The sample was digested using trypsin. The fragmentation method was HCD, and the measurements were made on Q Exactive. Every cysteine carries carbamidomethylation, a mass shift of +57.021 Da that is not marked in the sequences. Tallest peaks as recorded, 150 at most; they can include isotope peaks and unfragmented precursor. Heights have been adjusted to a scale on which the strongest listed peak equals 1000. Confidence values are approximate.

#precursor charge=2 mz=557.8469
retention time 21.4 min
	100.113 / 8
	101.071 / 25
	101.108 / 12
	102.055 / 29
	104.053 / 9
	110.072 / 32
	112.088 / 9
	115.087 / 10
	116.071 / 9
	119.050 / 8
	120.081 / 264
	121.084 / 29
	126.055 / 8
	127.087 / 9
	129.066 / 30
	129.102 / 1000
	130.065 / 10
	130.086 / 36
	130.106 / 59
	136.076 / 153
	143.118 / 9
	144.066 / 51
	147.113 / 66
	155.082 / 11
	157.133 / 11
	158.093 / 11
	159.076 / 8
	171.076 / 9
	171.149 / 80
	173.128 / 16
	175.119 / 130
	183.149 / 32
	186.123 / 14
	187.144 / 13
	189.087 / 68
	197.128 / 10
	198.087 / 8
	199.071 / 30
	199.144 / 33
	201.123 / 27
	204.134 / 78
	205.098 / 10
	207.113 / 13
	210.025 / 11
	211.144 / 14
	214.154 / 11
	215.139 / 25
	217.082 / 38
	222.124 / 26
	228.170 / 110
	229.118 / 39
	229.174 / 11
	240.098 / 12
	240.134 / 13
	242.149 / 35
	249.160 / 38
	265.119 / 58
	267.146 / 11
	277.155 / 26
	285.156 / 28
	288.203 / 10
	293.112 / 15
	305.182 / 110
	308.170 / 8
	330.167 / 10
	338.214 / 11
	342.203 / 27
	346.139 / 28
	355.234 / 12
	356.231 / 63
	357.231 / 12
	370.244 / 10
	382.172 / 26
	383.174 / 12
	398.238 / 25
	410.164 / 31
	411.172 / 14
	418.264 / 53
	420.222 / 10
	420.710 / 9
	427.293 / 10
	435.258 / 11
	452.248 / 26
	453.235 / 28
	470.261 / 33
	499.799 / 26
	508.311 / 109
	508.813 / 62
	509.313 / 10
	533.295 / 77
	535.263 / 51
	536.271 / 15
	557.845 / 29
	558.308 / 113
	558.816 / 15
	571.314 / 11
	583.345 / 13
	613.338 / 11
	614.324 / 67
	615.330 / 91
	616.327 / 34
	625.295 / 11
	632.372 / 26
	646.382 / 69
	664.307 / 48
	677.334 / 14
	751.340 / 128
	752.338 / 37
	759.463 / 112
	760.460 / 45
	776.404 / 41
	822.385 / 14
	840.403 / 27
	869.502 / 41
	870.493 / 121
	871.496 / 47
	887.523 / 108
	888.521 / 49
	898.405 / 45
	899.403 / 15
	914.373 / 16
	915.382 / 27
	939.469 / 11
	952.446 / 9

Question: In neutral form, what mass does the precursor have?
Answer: A neutral mass of 1113.679 Da follows from (m/z − 1.00728) × 2.

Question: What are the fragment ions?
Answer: y_1 +K = 147.113 | y_2 +G = 204.134 | y_3 +T = 305.182 | y_4 +I = 418.264 | y_5 +D = 533.295 | y_5 2+ = 267.146 | y_6 +I = 646.382 | y_7 +L = 759.463 | y_8 +Q = 887.523 | y_9 2+ +K = 508.311 | b_2 +VK = 228.170 | b_3 +Q = 356.231 | y_1-H2O = 129.102 | y_1-NH3 = 130.086 | y_2-H2O = 186.123 | y_8-H2O = 869.502 | y_8-NH3 = 870.493 | y_8-H2O 2+ = 435.258 | y_9-NH3 2+ = 499.799 | b_2-NH3 = 211.144 | b_3-H2O = 338.214 | prec 2+ = 557.845 | int. DIT = 330.167 | int. LID = 342.203 | int. QLI = 355.234 | int. KQL = 370.244 | int. QLID = 470.261 | immonium Q = 101.071 | immonium K = 101.108 | y_1-H2O iso1 = 130.106 | b_2 iso1 = 229.174 | b_3 iso1 = 357.231 | y_9 2+ iso1 = 508.813 | y_9 2+ iso2 = 509.313 | y_7 iso1 = 760.460 | y_8-NH3 iso1 = 871.496 | y_8 iso1 = 888.521

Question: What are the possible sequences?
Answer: VKQLIDITGK, 0.99